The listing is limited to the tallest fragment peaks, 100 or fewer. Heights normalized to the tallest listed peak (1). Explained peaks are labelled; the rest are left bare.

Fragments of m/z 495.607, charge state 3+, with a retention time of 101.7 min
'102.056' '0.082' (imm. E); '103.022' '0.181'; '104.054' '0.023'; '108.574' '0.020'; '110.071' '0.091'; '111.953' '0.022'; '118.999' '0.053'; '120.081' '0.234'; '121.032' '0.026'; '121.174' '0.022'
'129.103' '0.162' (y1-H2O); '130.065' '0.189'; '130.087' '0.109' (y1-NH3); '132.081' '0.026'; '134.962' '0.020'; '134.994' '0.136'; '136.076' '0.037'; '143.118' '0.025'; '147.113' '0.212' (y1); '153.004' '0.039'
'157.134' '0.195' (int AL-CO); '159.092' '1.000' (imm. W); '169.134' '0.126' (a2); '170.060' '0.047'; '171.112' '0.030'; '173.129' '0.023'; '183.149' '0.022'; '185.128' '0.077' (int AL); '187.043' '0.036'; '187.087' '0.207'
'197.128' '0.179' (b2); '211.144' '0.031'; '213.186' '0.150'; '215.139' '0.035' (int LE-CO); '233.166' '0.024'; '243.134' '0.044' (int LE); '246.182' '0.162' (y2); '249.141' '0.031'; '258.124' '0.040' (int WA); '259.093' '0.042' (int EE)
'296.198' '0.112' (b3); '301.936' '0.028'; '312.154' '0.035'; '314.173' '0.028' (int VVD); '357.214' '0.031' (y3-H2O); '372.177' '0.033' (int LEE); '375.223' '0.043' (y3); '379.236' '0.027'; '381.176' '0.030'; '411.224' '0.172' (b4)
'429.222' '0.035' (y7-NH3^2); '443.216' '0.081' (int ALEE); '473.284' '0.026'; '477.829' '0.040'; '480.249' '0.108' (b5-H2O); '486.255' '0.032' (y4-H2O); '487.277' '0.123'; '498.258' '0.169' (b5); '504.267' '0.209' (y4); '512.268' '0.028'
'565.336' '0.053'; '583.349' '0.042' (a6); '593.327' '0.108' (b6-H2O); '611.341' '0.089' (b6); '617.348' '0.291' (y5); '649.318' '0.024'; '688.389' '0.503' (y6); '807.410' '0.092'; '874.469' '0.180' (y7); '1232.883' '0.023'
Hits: {"PVVDSLWALEEVK": "99%"}
Modifications: none; Formula: C69H109N15O21; Theoretical neutral mass: 1483.7922 Da; Matched intensity: 68%; Bond coverage: 11 of 12; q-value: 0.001; Order taken from the database: P1-V2

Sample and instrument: Biological source: Mus musculus. Brain regions lysed in SDS; MED FASP digestion with LysC then trypsin without cysteine alkylation; LC-MS/MS on Q Exactive HF; MaxQuant analysis with total protein approach quantification. Recorded for this sample: strain: C57BL/10J; extract: SDS lysate, MED FASP LysC and trypsin digest. Protease: trypsin. Instrument: Q Exactive HF (fragmentation by HCD).